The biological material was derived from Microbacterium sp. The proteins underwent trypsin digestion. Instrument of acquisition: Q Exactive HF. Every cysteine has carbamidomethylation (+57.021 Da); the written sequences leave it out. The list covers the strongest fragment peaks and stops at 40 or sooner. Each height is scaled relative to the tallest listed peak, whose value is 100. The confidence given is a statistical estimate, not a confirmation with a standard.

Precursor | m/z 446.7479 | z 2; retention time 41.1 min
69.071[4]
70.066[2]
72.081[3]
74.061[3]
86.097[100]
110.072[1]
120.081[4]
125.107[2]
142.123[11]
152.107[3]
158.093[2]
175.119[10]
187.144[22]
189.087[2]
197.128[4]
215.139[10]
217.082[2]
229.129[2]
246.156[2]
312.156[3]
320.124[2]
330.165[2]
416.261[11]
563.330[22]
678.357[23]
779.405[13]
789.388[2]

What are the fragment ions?
immonium T: 74.061
immonium L/I: 86.097
immonium F: 120.081
y1-NH3: 158.093
y1: 175.119
a2: 187.144
int(TD-CO): 189.087
b2-H2O: 197.128
b2: 215.139
int(TD): 217.082
y2-NH3: 229.129
y2: 246.156
b3-H2O: 312.156
int(DFG): 320.124
b3: 330.165
y4: 416.261
y5: 563.330
y6: 678.357
y7: 779.405

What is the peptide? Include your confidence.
{"ITDFGIAR": 0.99}

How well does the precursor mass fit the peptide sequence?
The m/z calculates to 446.7480, so the error is -0.2 ppm.